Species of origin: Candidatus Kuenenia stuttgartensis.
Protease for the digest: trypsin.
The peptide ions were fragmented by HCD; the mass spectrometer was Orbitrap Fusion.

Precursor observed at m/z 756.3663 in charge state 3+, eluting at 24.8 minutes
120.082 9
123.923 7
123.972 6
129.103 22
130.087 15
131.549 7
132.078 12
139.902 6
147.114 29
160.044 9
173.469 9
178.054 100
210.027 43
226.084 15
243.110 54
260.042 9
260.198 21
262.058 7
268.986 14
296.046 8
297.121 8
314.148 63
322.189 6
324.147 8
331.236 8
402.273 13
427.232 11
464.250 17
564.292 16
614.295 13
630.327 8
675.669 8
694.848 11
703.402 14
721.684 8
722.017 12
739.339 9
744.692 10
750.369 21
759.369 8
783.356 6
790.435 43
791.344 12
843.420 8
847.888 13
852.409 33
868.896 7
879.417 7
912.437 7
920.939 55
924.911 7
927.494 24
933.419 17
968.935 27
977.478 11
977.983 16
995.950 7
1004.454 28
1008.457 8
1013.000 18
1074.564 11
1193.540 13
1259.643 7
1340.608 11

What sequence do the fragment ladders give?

Precursor (3+) at m/z 756.3663: neutral mass 2266.077 Da.

y series, C-terminal end first, starting from the mass of water plus a proton (19.018):
y1 147.114: +128.096 = K
y2 260.198: +113.084 = L/I
y3 331.236: +71.038 = A
y4 402.273: +71.037 = A
y? 703.402: +301.129 = a gap, left open
y? 790.435: +87.033 = S
y? 927.494: +137.059 = H
y? 1074.564: +147.070 = F
y? 1259.643: +185.079 = a gap, perhaps A + N, or G + Q
Delta (MH+ - last y): 1007.44 = a gap, left open

Series: b; read from: N-terminus; start: a proton (1.007):
b2 243.110: +242.103 = a gap, perhaps N + Q
b3 314.148: +71.038 = A
b4 427.232: +113.084 = L/I
b5 564.292: +137.060 = H
b6 750.369: +186.077 = W
b7 879.417: +129.048 = E
b8 1008.457: +129.040 = E
b10 1193.540: +185.083 = a gap, perhaps A + N, or G + Q
b11 1340.608: +147.068 = F

Reading, N- to C-terminus: {242.103}ALHWEE{185.083}FHS{301.129}AALK (unresolved stretches are given as masses). Read L as L or I.

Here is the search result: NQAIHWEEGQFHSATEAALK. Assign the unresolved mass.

NQ weighs 242.102, for the gap of 242.103.
GQ weighs 185.080, for the gap of 185.083.
ATE weighs 301.127, for the gap of 301.129.
The peptide's calculated mass is 2266.077 Da.

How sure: 99%
Assigned peaks: 147.114 y_1, 260.198 y_2, 331.236 y_3, 402.273 y_4, 703.402 y_7, 790.435 y_8, 927.494 y_9, 464.250 y_9(2+), 1074.564 y_10, 1259.643 y_12, 630.327 y_12(2+), 694.848 y_13(2+), 759.369 y_14(2+), 852.409 y_15(2+), 920.939 y_16(2+), 977.478 y_17(2+), 1013.000 y_18(2+), 675.669 y_18(3+), 243.110 b_2, 314.148 b_3, 427.232 b_4, 564.292 b_5, 750.369 b_6, 879.417 b_7, 1008.457 b_8, 1193.540 b_10, 1340.608 b_11, 739.339 b_12(2+), 868.896 b_15(2+), 933.419 b_16(2+), 968.935 b_17(2+), 1004.454 b_18(2+), 129.103 y_1-H2O, 130.087 y_1-NH3, 226.084 b_2-NH3, 297.121 b_3-NH3, 924.911 b_16-NH3(2+), 995.950 b_18-NH3(2+), 322.189 internal AIH, 324.147 internal HW, 120.082 imm(F), 977.983 y_17(2+) 13C